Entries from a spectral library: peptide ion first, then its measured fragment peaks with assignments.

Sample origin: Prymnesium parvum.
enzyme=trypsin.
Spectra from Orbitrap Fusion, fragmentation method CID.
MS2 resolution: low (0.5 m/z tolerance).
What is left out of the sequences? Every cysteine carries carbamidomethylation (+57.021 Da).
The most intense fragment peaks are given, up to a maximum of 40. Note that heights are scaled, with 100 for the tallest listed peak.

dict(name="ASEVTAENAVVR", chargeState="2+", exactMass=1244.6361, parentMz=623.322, m_z=[213.14,270.14,274.14,359.14,373.27,387.11,460.30,470.24,476.34,488.15,498.25,517.37,524.31,527.28,541.35,558.32,559.23,573.90,578.37,579.26,591.85,595.35,596.23,605.27,605.72,606.53,614.30,614.87,687.43,688.31,758.53,759.55,859.45,860.48,904.42,958.52,972.44,1033.62,1071.62,1099.49], abundance=[6.8,14.4,11.6,7.3,13.1,15.6,14.2,13.3,6.8,11.5,8.0,12.5,22.4,7.8,9.2,22.6,19.8,7.6,32.9,10.8,14.8,100.0,7.5,41.0,8.4,8.4,62.0,75.7,29.2,22.4,16.7,7.5,36.7,11.5,11.4,7.6,9.1,12.1,23.0,9.4], ann=["","b3-H2O","y2","a4","y3","b4","a5","b5-H2O","","b5","","","","","y5-NH3 or b6-H2O","y5","","","","","","","","","","","precursor-H2O^2","","y6","b7","y7","y7+i","y8","y8+i","","y9","b10","","b11",""])
Probability correct: 99%

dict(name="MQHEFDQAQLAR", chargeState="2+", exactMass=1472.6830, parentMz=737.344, m_z=[301.05,359.20,396.16,397.27,441.16,442.22,464.16,467.38,487.24,526.11,549.31,559.37,576.72,577.25,607.81,620.34,622.36,630.27,648.32,662.85,672.87,673.37,686.43,701.29,719.33,719.78,720.42,727.92,728.38,728.78,788.42,801.48,826.31,948.70,987.41,1057.66,1077.51,1214.51,1214.84,1231.63], abundance=[7.6,6.4,9.5,10.3,5.8,5.9,16.1,6.4,7.8,10.4,25.2,9.2,9.3,100.0,51.6,8.4,7.0,10.4,70.6,6.7,7.9,12.3,9.9,6.1,32.4,22.2,17.5,14.7,19.3,7.4,13.6,10.3,6.3,25.8,5.8,6.5,17.5,15.1,11.6,10.7], ann=["","y3","","b3","","","","","y4","b4","","","","","y10^2","","","","","y11-H2O^2","","b5","y6","","","","","","precursor-H2O^2","","b6","y7","","y8","b8","","y9","y10","",""])
Probability correct: 99%

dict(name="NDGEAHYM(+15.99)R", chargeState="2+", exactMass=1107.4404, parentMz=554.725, m_z=[226.14,230.11,244.16,339.23,388.27,396.91,397.28,408.21,416.23,427.27,440.18,440.74,485.28,487.18,491.21,497.76,502.42,505.51,506.69,512.70,514.04,515.87,519.31,522.74,523.26,527.64,528.25,533.44,536.76,537.34,538.21,545.72,546.25,546.80,622.34,624.28,625.32,693.40,694.50,879.61], abundance=[6.8,15.0,12.2,10.4,8.5,7.4,11.8,6.7,12.0,8.3,56.8,31.0,25.0,11.9,25.0,9.9,8.2,7.8,7.4,7.6,8.1,10.4,24.2,74.6,46.1,11.6,8.3,8.2,12.7,94.0,21.6,64.6,100.0,34.4,24.0,19.1,7.4,48.3,9.9,12.3], ann=["","b2","","","","","","","b4","","y7^2","","y3","b5","","y8^2","","","","","","","","","","","","","","","","precursor-H2O^2","","","y4","b6","b6+i","y5","y5+i",""])
Probability correct: 99%

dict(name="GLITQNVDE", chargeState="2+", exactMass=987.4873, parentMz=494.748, m_z=[148.11,173.19,185.12,201.12,239.20,245.02,263.06,264.06,284.18,285.21,362.19,382.23,385.26,386.27,421.45,458.16,476.23,477.27,485.82,486.30,486.79,513.33,514.28,604.28,605.26,627.37,628.32,659.44,688.24,705.34,706.26,708.34,709.39,710.39,726.41,727.42,788.41,789.44,841.50,842.48], abundance=[23.7,12.9,4.5,9.7,6.1,8.8,93.2,8.8,37.6,5.0,14.8,5.2,32.3,6.3,5.4,3.8,100.0,30.0,22.9,35.0,11.3,73.3,22.7,18.2,8.8,14.5,4.5,5.0,4.5,40.5,14.3,3.7,12.2,6.8,63.1,30.3,31.3,11.5,40.1,25.7], ann=["y1","","","","","y2-H2O","y2","","b3","","y3","","b4","b4+i","","y4-H2O","y4","y4+i","precursor-H2O^2","","","b5","b5+i","y5","y5+i","b6","b6+i","","y6-NH3","y6","y6+i","b7-H2O","b7-NH3","b7-NH3+i","b7","b7+i","","","b8","b8+i"])
Probability correct: 99%